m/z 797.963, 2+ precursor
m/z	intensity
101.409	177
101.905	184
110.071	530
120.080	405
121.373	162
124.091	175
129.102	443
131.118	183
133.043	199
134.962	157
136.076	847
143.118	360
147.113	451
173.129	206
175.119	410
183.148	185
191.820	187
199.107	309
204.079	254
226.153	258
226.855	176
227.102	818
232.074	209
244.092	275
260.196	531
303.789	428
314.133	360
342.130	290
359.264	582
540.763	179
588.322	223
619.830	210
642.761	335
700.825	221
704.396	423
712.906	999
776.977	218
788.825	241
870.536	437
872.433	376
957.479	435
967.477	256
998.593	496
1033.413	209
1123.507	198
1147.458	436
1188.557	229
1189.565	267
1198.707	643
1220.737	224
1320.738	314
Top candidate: GLPESLQNQVAVVIK
Reliability: 0.99
Chemical formula: C71H123N19O22 | Calculated monoisotopic mass: 1593.9090 Da | Explained intensity: 35% | Backbone bonds with an ion: 8 of 14 | Source protein: Uncharacterized protein LOC116303760 (LOC116303760, A0A6P8IQ69) | Position in protein: 117-131 | Order not shown by the fragments: G1-L2, P3-E4, S5-L6, N8-Q9, V10-V12
Identified fragments:
101.409	177	?
101.905	184	?
110.071	530	?
120.080	405	?
121.373	162	?
124.091	175	?
129.102	443	y1-18
131.118	183	?
133.043	199	?
134.962	157	?
136.076	847	?
143.118	360	a2
147.113	451	y1
173.129	206	?
175.119	410	?
183.148	185	?
191.820	187	?
199.107	309	?
204.079	254	?
226.153	258	?
226.855	176	?
227.102	818	?
232.074	209	?
244.092	275	?
260.196	531	y2
303.789	428	?
314.133	360	PES internal
342.130	290	?
359.264	582	y3
540.763	179	?
588.322	223	?
619.830	210	?
642.761	335	?
700.825	221	?
704.396	423	y13-17^2
712.906	999	y13^2
776.977	218	?
788.825	241	?
870.536	437	y8
872.433	376	?
957.479	435	?
967.477	256	b9
998.593	496	y9
1033.413	209	?
1123.507	198	?
1147.458	436	?
1188.557	229	?
1189.565	267	?
1198.707	643	y11
1220.737	224	?
1320.738	314	?

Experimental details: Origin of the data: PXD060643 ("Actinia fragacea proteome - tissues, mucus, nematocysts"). The origin of the sample is Actinia fragacea. Conditions of this sample: material: nematocysts; extract: SDT buffer protein extract, trypsin digest. The proteins underwent trypsin digestion. Tandem mass spectra were obtained on Q Exactive HF.